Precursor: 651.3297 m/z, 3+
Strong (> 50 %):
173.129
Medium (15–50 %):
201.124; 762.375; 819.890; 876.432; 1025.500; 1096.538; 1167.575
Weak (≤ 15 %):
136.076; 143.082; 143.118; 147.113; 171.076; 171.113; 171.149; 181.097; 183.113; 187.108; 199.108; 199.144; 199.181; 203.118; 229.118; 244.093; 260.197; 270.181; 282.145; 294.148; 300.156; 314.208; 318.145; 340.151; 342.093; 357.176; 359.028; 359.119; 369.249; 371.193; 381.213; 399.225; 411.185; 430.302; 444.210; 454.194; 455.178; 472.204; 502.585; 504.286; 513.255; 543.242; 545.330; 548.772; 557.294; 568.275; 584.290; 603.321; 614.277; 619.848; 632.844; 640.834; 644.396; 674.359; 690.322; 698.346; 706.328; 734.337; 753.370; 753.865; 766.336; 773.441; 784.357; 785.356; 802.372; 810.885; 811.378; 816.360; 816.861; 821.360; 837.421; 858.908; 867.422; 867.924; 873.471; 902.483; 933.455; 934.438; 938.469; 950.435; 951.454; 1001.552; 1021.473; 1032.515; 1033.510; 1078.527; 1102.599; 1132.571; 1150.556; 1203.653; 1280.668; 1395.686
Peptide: SIIDQDLAASTYAGRQDK (almost certain, 99%)
PTMs: none; Elemental formula: C82H134N24O31; Calculated mass: 1950.9647 Da; Explained intensity: 71%; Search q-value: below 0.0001; Protein: Glutamine--tRNA ligase (glnS, Q0K808); Position in protein: 20-37; Precursor neutral mass: 1950.967 Da; Order taken from the database: S1-I2, G14-D17
Assignments:
136.08 Y immonium
143.08 AA internal
147.11 y(1)+
173.13 a(2)+
183.11 b(2)-H2O+
201.12 b(2)+
229.12 ID internal
244.09 DQ internal
300.16 DLA internal
314.21 b(3)+
357.18 IDQ internal
359.12 DQD internal
371.19 DLAA internal
472.20 IDQD internal
513.26 y(9)++
548.77 y(10)++
557.29 b(5)+
584.29 y(11)++
603.32 y(5)+
640.83 y(12)++
674.36 y(6)+
698.35 y(13)++
753.37 y(14)-H2O++
753.87 y(14)-NH3++
762.38 y(14)++
810.89 y(15)-H2O++
811.38 y(15)-NH3++
819.89 y(15)++
837.42 y(7)+
867.42 y(16)-H2O++
867.92 y(16)-NH3++
876.43 y(16)++
938.47 y(8)+
1025.50 y(9)+
1078.53 y(10)-H2O+
1096.54 y(10)+
1150.56 y(11)-NH3+
1167.58 y(11)+
1280.67 y(12)+
1395.69 y(13)+

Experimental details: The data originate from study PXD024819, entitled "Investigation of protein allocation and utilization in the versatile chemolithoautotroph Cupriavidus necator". Derived from Cupriavidus necator H16. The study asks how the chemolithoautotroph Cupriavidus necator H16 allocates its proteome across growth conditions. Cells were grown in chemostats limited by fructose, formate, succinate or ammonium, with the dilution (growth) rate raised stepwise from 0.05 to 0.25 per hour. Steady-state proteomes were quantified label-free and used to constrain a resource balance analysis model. Sample conditions: strain: H16 (DSM 428); genome: GCA_000009285.2; material: whole cells; setting: chemostat steady state; medium: minimal medium, ammonium limitation (fructose carbon source); dilution rate: 0.20 per hour. Peptides were produced with trypsin as the protease. The spectra come from Q Exactive HF, and fragmentation was by HCD.